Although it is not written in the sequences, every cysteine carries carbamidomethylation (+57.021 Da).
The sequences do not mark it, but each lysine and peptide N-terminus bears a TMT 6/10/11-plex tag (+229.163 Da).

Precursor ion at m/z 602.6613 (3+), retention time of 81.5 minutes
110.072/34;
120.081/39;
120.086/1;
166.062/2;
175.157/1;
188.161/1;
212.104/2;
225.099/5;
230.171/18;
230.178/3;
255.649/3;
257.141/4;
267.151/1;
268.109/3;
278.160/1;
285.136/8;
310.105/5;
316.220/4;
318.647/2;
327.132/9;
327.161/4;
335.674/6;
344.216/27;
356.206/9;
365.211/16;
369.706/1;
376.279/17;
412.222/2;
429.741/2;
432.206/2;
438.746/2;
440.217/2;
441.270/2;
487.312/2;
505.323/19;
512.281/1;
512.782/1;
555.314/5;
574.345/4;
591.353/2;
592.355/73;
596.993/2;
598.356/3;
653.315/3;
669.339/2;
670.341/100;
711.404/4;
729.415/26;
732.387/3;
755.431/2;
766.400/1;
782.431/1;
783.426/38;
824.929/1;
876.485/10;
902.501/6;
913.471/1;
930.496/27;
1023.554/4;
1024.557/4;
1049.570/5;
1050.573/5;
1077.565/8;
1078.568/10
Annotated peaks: b4 at 670.341, y3 at 592.355, imm. F at 120.081, b5 at 783.426, imm. H at 110.072, b1 at 344.216, b6 at 930.496, y4 at 729.415, y2 at 505.323, tag ion at 230.171, y1 at 376.279, y4^2+ at 365.211, y5 at 876.485, b7 M+1 at 1078.568, internal PND at 327.132, y4-H2O^2+ at 356.206, b7 at 1077.565, internal FH at 285.136, a6 at 902.501, a7 M+1 at 1050.573, a7 at 1049.570, internal HS at 225.099, b3 at 555.314, y4-H2O at 711.404, y3-H2O at 574.345, y6 at 1023.554, y6 M+1 at 1024.557, a1 at 316.220, internal FH-CO at 257.141, b4-NH3 at 653.315, a5 at 755.431, internal PNDI at 440.217, internal PN at 212.104, parent-NH3^3+ at 596.993, y2-H2O at 487.312, y5^2+ at 438.746, internal FFH at 432.206, y5-H2O^2+ at 429.741, b2 at 441.270, b6-NH3 at 913.471, y6^2+ M+1 at 512.782, y6^2+ at 512.281, b5-NH3 at 766.400
Plausible peptides:
* NPNDIFFHSEK (high)
Precursor error: +5.9 ppm
Explained intensity: 92%
Protein: Abortive phage infection protein C-terminal domain-containing protein (Dhaf_2826, B8FXD1)
Residues: 612-622

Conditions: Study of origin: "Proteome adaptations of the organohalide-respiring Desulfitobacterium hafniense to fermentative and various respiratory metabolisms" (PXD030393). Derived from Desulfitobacterium hafniense DCB-2. Conditions of this sample: strain: DCB-2; material: cells; extract: OFF-Gel peptide fraction; fraction: 05. Digested with trypsin. Measured on Orbitrap Fusion Lumos (HCD).